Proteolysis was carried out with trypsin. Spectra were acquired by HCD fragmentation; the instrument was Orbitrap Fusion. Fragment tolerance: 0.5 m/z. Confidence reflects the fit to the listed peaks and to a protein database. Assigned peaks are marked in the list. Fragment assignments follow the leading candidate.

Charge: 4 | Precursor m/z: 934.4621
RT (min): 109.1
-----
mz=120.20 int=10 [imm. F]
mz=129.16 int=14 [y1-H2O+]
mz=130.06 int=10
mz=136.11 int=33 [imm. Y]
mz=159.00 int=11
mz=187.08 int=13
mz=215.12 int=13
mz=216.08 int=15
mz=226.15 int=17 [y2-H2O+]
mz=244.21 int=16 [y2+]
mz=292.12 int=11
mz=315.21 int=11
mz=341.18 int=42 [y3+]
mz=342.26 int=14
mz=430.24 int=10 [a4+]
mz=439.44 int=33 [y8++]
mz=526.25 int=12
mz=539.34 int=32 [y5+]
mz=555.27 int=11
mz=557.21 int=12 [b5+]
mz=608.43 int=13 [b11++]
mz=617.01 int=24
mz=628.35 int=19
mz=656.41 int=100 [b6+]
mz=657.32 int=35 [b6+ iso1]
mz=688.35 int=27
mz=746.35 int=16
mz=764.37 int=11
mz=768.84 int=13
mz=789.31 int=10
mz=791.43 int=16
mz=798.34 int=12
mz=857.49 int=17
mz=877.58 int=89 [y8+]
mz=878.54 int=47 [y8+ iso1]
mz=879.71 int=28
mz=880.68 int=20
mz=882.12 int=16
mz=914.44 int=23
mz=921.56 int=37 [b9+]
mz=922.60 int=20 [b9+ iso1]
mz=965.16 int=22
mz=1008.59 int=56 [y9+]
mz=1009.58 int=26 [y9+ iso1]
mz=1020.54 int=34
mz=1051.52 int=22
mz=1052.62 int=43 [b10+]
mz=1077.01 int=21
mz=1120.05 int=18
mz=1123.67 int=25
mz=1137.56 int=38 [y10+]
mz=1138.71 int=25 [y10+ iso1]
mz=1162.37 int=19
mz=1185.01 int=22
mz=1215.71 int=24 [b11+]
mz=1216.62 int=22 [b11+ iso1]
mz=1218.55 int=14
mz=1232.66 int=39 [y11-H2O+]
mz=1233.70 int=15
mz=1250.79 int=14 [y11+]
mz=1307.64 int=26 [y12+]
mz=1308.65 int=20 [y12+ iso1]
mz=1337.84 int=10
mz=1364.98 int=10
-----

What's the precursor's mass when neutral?
That works out to 3733.819 Da: (m/z − 1.00728) × 4.

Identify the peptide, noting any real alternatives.
KAEEVVPPAMYQFSQYVCQQTGLEMPQLPTPPK
How sure: 99%

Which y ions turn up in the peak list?
y2, y3, y5, y8, y9, y10, y11 and y12.

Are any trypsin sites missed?
Missed sites: 1, after K1.

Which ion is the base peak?
That's b6+ at m/z 656.41, in other words the first 6 residues (KAEEVV), charge 1+.

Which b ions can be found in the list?
b5, b6, b9, b10 and b11.